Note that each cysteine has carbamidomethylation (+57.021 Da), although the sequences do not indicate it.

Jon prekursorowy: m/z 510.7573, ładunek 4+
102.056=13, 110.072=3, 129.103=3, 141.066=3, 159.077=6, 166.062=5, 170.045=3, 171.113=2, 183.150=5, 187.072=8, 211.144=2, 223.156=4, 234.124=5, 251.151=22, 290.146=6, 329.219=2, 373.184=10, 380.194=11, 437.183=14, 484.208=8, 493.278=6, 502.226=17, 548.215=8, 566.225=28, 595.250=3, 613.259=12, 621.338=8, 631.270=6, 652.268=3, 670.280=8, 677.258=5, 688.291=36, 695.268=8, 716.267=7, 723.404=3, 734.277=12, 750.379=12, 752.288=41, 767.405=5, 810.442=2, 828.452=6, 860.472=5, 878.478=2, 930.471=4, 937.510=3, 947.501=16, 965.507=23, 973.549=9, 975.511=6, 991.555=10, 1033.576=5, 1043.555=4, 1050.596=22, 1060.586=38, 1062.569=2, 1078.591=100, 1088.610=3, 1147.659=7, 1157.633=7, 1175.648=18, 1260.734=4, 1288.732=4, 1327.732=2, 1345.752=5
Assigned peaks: y2 (290.146) | y3 (437.183) | y4 (566.225) | y5 (695.268) | y6 (752.288) | b2 (251.151) | b3 (380.194) | b4 (493.278) | b5 (621.338) | b6 (750.379) | b7 (878.478) | b8 (991.555) | b9 (1078.591) | b10 (1175.648) | b11 (1288.732) | b12 (1345.752) | y3-CH4SO (373.184) | y4-CH4SO (502.226) | y4-H2O (548.215) | y5-CH4SO (631.270) | y5-H2O (677.258) | y6-CH4SO (688.291) | y6-H2O (734.277) | b7-H2O (860.472) | b8-H2O (973.549) | b9-H2O (1060.586) | b10-H2O (1157.633) | b12-H2O (1327.732) | a2 (223.156) | a9 (1050.596) | a11 (1260.734) | int GE-CO (159.077) | int LG (171.113) | int PL-CO (183.150) | int GE (187.072) | int PL (211.144) | int KLS (329.219) | E immonium (102.056) | H immonium (110.072)
Candidates: {"LHELQEKLSPLGEEM[Oxidation]RD": 0.99}
Molecular formula: C86H142N24O31S
Monoisotopic mass: 2038.9994 Da
Mass error: +0.4 ppm
Bond coverage: 14 of 16
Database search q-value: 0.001
Source protein: Apolipoprotein A-I (APOA1, P02647)
Residues: 158-174
Species: Homo sapiens
Measured neutral mass: 2039.000 Da

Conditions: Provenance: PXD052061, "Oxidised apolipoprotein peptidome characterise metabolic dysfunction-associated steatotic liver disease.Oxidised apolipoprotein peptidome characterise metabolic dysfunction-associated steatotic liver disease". Organism of origin: Homo sapiens. The sample: material: serum. No protease was used to prepare these peptides. The instrument was Q Exactive.